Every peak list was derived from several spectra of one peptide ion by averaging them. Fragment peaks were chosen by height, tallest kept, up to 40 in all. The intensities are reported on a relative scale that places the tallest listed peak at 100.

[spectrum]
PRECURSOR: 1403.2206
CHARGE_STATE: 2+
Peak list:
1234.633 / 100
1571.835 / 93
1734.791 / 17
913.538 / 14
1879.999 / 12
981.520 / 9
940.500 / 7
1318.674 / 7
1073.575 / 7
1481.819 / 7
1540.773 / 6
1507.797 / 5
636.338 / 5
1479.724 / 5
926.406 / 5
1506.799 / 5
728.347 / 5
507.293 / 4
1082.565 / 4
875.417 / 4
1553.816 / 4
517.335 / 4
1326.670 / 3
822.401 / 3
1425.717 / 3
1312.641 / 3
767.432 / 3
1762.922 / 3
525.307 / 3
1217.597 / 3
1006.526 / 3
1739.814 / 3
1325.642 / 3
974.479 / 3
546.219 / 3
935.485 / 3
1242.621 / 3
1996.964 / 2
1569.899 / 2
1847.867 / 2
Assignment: EQNALEGMLDTLKKDIALGEEFVNK
Posterior probability: 0.90
Other contenders: -
Chemical formula: C122H201N31O42S | Calculated mass: 2804.4266 Da | Source protein: Malate dehydrogenase (mdh, P61889) | Location: 288-312
Annotation: 507.29 y4, 636.34 y5, 822.40 y7, 935.49 y8, 1006.53 y9, 1234.63 y11, 1217.60 y11-NH3, 1425.72 b13-H2O, 1553.82 b14-H2O

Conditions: organism=Escherichia coli. The technique used to fragment the peptides was HCD.